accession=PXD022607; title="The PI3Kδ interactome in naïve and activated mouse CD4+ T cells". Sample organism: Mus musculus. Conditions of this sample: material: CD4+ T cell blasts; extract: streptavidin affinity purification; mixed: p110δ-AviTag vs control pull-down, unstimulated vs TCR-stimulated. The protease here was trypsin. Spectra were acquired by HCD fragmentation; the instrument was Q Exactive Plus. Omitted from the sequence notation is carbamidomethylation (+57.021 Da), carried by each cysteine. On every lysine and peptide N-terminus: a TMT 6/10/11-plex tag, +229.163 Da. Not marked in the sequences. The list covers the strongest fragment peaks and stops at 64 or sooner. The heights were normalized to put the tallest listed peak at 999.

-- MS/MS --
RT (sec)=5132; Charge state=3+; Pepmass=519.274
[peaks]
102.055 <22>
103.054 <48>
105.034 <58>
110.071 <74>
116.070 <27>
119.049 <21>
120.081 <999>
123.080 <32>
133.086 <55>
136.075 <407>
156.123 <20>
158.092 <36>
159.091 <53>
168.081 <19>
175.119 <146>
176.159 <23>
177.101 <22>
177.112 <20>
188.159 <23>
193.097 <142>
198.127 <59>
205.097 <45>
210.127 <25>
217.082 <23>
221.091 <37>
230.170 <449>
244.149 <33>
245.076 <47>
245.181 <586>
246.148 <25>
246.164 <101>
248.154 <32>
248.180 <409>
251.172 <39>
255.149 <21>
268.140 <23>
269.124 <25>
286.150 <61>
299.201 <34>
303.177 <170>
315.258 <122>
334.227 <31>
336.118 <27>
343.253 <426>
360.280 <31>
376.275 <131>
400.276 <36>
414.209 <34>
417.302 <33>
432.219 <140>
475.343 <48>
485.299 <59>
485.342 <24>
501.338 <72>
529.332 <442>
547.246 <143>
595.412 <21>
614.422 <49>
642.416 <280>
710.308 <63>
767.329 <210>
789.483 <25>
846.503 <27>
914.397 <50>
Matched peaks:
m/z 175.12: y1 +R
m/z 303.18: y2 +Q
m/z 432.22: y3 +E
m/z 547.25: y4 +D
m/z 710.31: y5 +Y
m/z 767.33: y6 +G
m/z 914.40: y7 +F
m/z 343.25: b1 +L
m/z 529.33: b2 +W
m/z 642.42: b3 +L
m/z 789.48: b4 +F
m/z 846.50: b5 +G
m/z 158.09: y1-NH3
m/z 286.15: y2-NH3
m/z 414.21: y3-H2O
m/z 315.26: a1
m/z 501.34: a2
m/z 614.42: a3
m/z 177.10: internal FG-CO
m/z 193.10: internal GY-CO
m/z 205.10: internal FG
m/z 217.08: internal DE-CO
m/z 221.09: internal GY
m/z 245.08: internal DE
m/z 336.12: internal GYD
m/z 102.06: immonium E
m/z 120.08: immonium F
m/z 136.08: immonium Y
m/z 159.09: immonium W
m/z 230.17: whole tag
Assignment: LWLFGYDEQR
Estimated probability: 99%
Modifications: only the fixed ones; Calculated mass: 1554.8034 Da; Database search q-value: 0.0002; Source protein: Ubiquitin-like-conjugating enzyme ATG3 (Atg3, Q9CPX6); Residues: 215-224; Taxon: Mus musculus; Order taken from the database: none